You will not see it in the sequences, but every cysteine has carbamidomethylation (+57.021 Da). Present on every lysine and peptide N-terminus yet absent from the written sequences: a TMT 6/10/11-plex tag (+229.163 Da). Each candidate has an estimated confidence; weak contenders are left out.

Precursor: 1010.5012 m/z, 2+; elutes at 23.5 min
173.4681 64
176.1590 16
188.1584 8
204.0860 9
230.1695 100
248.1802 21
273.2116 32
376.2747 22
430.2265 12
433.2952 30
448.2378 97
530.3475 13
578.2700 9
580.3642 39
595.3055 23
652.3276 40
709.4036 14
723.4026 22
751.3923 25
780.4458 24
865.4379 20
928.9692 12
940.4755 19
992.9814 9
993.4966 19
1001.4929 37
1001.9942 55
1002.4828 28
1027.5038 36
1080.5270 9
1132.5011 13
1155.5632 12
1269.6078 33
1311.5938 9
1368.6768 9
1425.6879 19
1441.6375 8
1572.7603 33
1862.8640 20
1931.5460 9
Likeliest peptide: W[+31.9898]FGVNQSCAEFGK
Match probability: 0.90
Other possibilities: none found
Modifications: dioxidation on W1; Molecular formula: C85[13C]8H136N20[15N]2O26S; Error: -2.3 ppm; Matched intensity: 73%; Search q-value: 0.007; Protein: cellulase (CTHT_0055880, G0SC45); Protein positions: 94-106; Order not fixed by the main ion series: none
Peak labels: y_1 376.2747; y_2 433.2952; y_3 580.3642; y_4 709.4036; y_5 780.4458; y_6 940.4755; y_7 1027.5038; y_8 1155.5632; y_9 1269.6078; y_10 1368.6768; y_11 1425.6879; y_12 1572.7603; b_1 448.2378; b_2 595.3055; b_3 652.3276; b_4 751.3923; b_5 865.4379; b_6 993.4966; b_7 1080.5270; b_9 1311.5938; a_4 723.4026; precursor-H2O++ 1001.4929; precursor-NH3++ 1001.9942; whole tag 230.1695

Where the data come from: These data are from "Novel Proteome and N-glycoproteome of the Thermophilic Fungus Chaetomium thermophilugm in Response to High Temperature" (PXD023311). The material is from Thermochaetoides thermophila. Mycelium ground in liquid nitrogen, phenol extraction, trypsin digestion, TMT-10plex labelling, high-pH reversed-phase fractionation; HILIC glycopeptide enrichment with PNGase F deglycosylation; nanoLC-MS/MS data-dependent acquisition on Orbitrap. The sample: strain: CGMCC 3.17990; material: mycelium; medium: CCM medium; time: 3 days growth; temperature: 30, 50 and 55 °C mixed in one TMT set; fraction: 11. The digest was prepared with trypsin. Acquisition: HCD on Q Exactive Plus.